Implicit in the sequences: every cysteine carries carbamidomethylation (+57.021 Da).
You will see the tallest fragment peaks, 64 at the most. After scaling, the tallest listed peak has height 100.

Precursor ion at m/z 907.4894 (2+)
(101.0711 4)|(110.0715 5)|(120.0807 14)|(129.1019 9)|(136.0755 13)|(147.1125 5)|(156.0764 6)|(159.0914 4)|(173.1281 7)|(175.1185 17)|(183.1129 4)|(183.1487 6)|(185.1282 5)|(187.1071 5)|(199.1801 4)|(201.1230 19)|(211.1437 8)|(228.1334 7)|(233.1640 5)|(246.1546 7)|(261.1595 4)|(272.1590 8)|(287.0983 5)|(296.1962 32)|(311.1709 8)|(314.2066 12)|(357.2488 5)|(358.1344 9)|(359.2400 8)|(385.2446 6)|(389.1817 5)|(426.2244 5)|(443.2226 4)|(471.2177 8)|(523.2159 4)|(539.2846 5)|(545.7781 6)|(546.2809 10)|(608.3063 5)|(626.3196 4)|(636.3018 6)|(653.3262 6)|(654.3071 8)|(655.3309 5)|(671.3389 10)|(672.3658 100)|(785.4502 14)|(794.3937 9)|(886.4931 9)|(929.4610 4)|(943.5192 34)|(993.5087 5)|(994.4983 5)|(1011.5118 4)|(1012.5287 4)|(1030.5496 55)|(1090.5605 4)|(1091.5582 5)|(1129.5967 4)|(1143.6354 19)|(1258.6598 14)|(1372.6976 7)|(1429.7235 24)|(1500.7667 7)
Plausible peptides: {"LSLAGNDLSGTIPSELAR": "confident"}
Modified residues: none
Theoretical neutral mass: 1812.9581 Da
Explained intensity: 71%
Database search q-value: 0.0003
Measured neutral mass: 1812.964 Da
Residues whose order the peaks leave open: L1-S2, P13-E15
Fragment ions:
y1 +R: 175.1185
y2 +A: 246.1546
y3 +L: 359.2400
y6 +PSE: 672.3658
y7 +I: 785.4502
y8 +T: 886.4931
y9 +G: 943.5192
y10 +S: 1030.5496
y11 +L: 1143.6354
y12 +D: 1258.6598
y13 +N: 1372.6976
y14 +G: 1429.7235
y15 +A: 1500.7667
b2 +LS: 201.1230
b3 +L: 314.2066
b4 +A: 385.2446
b7 +GND: 671.3389
b2-18: 183.1129
b3-18: 296.1962
b6-17: 539.2846
b7-18: 653.3262
b7-17: 654.3071
b11-18: 1011.5118
a2: 173.1281
a4: 357.2488
int. IP-28: 183.1487
int. LA: 185.1282
int. IP: 211.1437
int. SLA: 272.1590
int. GND: 287.0983
int. AGND: 358.1344

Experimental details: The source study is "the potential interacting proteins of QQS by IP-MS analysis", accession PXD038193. Organism of origin: Arabidopsis thaliana. Experimental condition: material: anthers; time: flower stage 12-15; genotype: QQS overexpression (35S:QQS-Flag); extract: anti-FLAG immunoprecipitation. Protease used: trypsin. The instrument in this experiment was LTQ; ions were fragmented by HCD.